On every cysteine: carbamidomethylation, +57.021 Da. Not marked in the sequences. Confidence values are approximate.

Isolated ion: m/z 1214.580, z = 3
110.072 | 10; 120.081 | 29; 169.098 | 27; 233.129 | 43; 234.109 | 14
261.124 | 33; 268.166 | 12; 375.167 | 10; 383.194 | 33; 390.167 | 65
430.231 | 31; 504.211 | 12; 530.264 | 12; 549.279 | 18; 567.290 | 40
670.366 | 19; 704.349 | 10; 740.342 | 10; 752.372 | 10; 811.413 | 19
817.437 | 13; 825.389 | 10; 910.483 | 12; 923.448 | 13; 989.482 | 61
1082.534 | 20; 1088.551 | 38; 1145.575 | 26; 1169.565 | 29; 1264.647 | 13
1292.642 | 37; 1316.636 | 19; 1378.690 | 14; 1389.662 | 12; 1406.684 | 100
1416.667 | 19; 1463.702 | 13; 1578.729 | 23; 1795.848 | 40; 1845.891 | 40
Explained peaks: {"234.109": "y2", "430.231": "y4", "567.290": "y5", "811.413": "y7", "910.483": "y8", "1082.534": "y10", "1169.565": "y11", "1316.636": "y12", "1463.702": "y13", "1578.729": "y14", "1845.891": "y17", "923.448": "y17++", "670.366": "b6", "817.437": "b7", "989.482": "b9", "1088.551": "b10", "1145.575": "b11", "1292.642": "b12", "1406.684": "b13", "752.372": "b14++", "1795.848": "b16", "549.279": "y5-H2O", "1389.662": "b13-NH3", "825.389": "b15-NH3++", "1264.647": "a12", "1378.690": "a13", "169.098": "int PA", "233.129": "int PY-CO", "261.124": "int PY", "268.166": "int PAV", "375.167": "int NPY", "383.194": "int PAVD", "390.167": "int PYE", "504.211": "int NPYE", "530.264": "int PAVDF", "110.072": "Imm-H", "120.081": "Imm-F"}
Candidates, best first:
  RLQSGQFGDVGFNPYEPAVDFFSGDVMIHPVTN at M+1 (0.90)
Modified residues: none
Bond coverage: 19 of 32
Species: Homo sapiens
Residues whose order the peaks leave open: R1-Q6, G8-D9, Y15-E16, P17-V19, G24-D25, M27-I28, P30-V31, T32-N33

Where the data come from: The sample under study is from Homo sapiens. Experimental condition: material: bladder tissue; method: LC-MS/MS, Q Exactive HF. The technique used to fragment the peptides was HCD.